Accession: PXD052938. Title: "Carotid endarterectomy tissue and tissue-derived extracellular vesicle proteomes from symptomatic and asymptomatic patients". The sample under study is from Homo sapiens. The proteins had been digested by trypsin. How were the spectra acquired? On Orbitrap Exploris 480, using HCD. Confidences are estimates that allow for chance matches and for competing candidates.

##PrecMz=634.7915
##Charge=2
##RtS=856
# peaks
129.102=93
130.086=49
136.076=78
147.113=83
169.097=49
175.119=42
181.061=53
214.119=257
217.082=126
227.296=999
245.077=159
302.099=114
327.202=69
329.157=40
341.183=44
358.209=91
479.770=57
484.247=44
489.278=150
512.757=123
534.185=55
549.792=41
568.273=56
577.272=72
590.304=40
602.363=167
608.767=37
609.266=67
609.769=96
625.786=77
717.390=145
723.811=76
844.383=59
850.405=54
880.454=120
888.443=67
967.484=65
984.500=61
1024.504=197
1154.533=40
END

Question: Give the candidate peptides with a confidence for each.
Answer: DEGSYDLGERK (very high)

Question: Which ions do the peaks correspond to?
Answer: 147.11 = y1+; 489.28 = y4+; 602.36 = y5+; 717.39 = y6+; 880.45 = y7+; 967.48 = y8+; 484.25 = y8++; 1024.50 = y9+; 512.76 = y9++; 577.27 = y10++; 245.08 = b2+; 302.10 = b3+; 129.10 = y1-H2O+; 130.09 = y1-NH3+; 568.27 = y10-H2O++; 534.19 = b5-H2O+; 217.08 = a2+; 625.79 = precursor-H2O++; 136.08 = imm. Y

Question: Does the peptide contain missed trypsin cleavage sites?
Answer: It contains 1, located after R10.